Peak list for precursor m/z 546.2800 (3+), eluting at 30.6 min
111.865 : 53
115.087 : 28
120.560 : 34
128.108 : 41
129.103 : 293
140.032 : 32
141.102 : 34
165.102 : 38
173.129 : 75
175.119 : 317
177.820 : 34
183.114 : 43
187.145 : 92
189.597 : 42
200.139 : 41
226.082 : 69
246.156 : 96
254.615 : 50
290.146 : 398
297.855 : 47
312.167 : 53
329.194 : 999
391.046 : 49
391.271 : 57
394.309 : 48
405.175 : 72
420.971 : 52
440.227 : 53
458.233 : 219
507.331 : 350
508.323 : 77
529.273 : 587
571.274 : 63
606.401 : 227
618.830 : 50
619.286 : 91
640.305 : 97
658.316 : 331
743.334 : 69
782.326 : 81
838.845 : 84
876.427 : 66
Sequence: KAPPLVEN[+0.9840]EEAEPGR [probable, 90%]; KAPPLVENEEAEPGR isolated at M+1 [unlikely, 5%]
The 1 Da shift has two readings: isotope or deamidation.
Elemental formula: C70H113N19O26; Calculated mass: 1635.8104 Da; Error: +4.7 ppm; Species: Homo sapiens; Residues the ladder does not order: K1-A2, P3-L5, E7-E9, P13-G14
Assigned peaks, taking the likeliest candidate:
111.865 : 53 [unknown]
115.087 : 28 [unknown]
120.560 : 34 [unknown]
128.108 : 41 [unknown]
129.103 : 293 [unknown]
140.032 : 32 [unknown]
141.102 : 34 [unknown]
165.102 : 38 [y3++]
173.129 : 75 [unknown]
175.119 : 317 [y1]
177.820 : 34 [unknown]
183.114 : 43 [b2-NH3]
187.145 : 92 [unknown]
189.597 : 42 [unknown]
200.139 : 41 [b2]
226.082 : 69 [unknown]
246.156 : 96 [unknown]
254.615 : 50 [unknown]
290.146 : 398 [unknown]
297.855 : 47 [unknown]
312.167 : 53 [y3-NH3]
329.194 : 999 [y3]
391.046 : 49 [unknown]
391.271 : 57 [unknown]
394.309 : 48 [unknown]
405.175 : 72 [unknown]
420.971 : 52 [unknown]
440.227 : 53 [y4-H2O]
458.233 : 219 [y4]
507.331 : 350 [b5]
508.323 : 77 [unknown]
529.273 : 587 [y5]
571.274 : 63 [unknown]
606.401 : 227 [b6]
618.830 : 50 [unknown]
619.286 : 91 [unknown]
640.305 : 97 [y6-H2O]
658.316 : 331 [y6]
743.334 : 69 [unknown]
782.326 : 81 [unknown]
838.845 : 84 [unknown]
876.427 : 66 [unknown]

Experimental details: Taxonomy: Homo sapiens. The digesting enzyme was trypsin. MS2 fragmentation method: HCD.